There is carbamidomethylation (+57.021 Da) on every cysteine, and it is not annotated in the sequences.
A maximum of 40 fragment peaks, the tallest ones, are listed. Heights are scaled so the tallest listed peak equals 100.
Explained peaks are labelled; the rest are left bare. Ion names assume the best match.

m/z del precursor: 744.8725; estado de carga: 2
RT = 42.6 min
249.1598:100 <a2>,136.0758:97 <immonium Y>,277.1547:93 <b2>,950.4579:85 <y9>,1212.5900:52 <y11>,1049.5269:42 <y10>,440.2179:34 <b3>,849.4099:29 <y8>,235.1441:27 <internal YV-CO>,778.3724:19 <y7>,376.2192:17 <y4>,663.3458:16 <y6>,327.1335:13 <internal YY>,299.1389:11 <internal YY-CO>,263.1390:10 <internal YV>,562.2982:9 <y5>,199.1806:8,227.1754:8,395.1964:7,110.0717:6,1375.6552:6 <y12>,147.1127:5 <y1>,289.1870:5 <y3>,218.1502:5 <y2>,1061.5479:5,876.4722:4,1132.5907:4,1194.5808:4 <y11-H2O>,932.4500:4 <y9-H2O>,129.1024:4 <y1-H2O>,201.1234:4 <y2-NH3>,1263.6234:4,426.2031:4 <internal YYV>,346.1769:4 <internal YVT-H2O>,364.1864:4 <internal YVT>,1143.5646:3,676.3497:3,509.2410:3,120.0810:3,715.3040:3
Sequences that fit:
1. IYYVTADTWSAAK	99%
Elemental formula: C70H101N15O21
Backbone bonds with an ion: 12 of 12
Protein match: Chaperone protein HtpG (htpG, Q0K8D7)
Order not shown by the fragments: none

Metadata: In terms of species, the sample is from Cupriavidus necator H16. Recorded for this sample: strain: H16 (DSM 428); genome: GCA_000009285.2; material: whole cells; setting: chemostat steady state; medium: minimal medium, ammonium limitation (fructose carbon source); dilution rate: 0.20 per hour. Protein cleavage by trypsin. Which instrument and fragmentation? Q Exactive HF and HCD.